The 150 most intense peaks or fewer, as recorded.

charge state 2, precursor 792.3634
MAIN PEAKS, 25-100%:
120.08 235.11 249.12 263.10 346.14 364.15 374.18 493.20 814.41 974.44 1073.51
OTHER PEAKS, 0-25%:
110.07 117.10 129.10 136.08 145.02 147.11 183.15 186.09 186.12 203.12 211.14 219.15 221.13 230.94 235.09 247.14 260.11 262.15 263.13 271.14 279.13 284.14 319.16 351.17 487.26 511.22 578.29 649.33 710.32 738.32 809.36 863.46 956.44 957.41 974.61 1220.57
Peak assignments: 374.18 is y3 +HAF; 487.26 is y4 +L; 814.41 is y7 +PTE; 974.44 is y8 +C[+57.0215]; 1073.51 is y9 +V; 1220.57 is y10 +F; 263.10 is b2 +DF; 364.15 is b3 +T; 511.22 is b4 +F; 956.44 is y8-H2O; 346.14 is b3-H2O; 493.20 is b4-H2O; 235.11 is a2; 219.15 is int(FV-CO); 221.13 is int(FT-CO); 247.14 is int(FV); 249.12 is int(FT); 260.11 is int(VC[+57.0215]); 578.29 is int(PTELH); 649.33 is int(PTELHA); 110.07 is Imm-H; 120.08 is Imm-F
Candidate sequences: {"DFTFVC[+57.0215]PTELHAF": 0.99}
Share of listed intensity explained: 73% | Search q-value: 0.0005 | Precursor neutral mass: 1582.712 Da | Residues the ladder does not order: D1-F2, P7-E9, H11-F13

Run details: Source organism: Flavobacterium johnsoniae. Experimental condition: strain: CJ1827 (streptomycin-resistant derivative of ATCC 17061); material: cell lysate; medium: Casitone Yeast Extract (CYE); extract: anti-GFP co-immunoprecipitation after DSSO cross-linking. The digest was prepared with trypsin. For these measurements the instrument was Q Exactive Plus. Multiply charged fragments may be listed at their singly charged m/z, since the data were charge-deconvoluted.